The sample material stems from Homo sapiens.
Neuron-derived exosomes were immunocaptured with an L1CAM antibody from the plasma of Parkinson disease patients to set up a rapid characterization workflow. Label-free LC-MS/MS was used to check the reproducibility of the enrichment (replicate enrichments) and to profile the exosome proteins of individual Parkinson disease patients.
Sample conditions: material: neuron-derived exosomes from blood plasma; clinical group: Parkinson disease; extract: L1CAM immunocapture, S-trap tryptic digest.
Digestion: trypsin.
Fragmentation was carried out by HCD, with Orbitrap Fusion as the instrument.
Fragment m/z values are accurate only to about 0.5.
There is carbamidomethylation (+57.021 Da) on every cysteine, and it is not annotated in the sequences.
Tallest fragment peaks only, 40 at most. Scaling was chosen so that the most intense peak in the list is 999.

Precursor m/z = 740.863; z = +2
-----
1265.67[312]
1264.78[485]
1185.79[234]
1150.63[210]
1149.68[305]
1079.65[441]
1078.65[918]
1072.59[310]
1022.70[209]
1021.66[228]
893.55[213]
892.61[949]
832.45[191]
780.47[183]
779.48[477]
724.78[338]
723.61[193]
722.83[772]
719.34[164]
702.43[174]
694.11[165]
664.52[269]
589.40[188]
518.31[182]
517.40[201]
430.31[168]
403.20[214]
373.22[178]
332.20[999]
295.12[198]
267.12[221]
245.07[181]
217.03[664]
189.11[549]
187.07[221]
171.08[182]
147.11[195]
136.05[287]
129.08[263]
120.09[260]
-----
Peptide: (+27.99)-SDTAGELDFSGLLK
Estimated probability: 0.55
Other contenders: S(+27.99)DTAGELDFSGLLK (confidence 0.20); SDT(+27.99)AGELDFSGLLK (confidence 0.10)
Same sequence; the site is what is uncertain.
Protein: Myosin-binding protein C, fast-type (MYBPC2, Q14324); Protein's organism: Homo sapiens; Neutral mass: 1479.711 Da
Peak identities under the best match:
| m/z | ion |
|---|---|
| 120.09 | immonium F |
| 129.08 | y1-H2O |
| 147.11 | y1 |
| 332.20 | b3 |
| 373.22 | y3 |
| 403.20 | b4 |
| 430.31 | y4 |
| 517.40 | y5 |
| 589.40 | b6 |
| 664.52 | y6 |
| 702.43 | b7 |
| 779.48 | y7 |
| 780.47 | y7 13C |
| 892.61 | y8 |
| 893.55 | y8 13C |
| 1021.66 | y9 |
| 1078.65 | y10 |
| 1079.65 | y10 13C |
| 1149.68 | y11 |
| 1150.63 | y11 13C |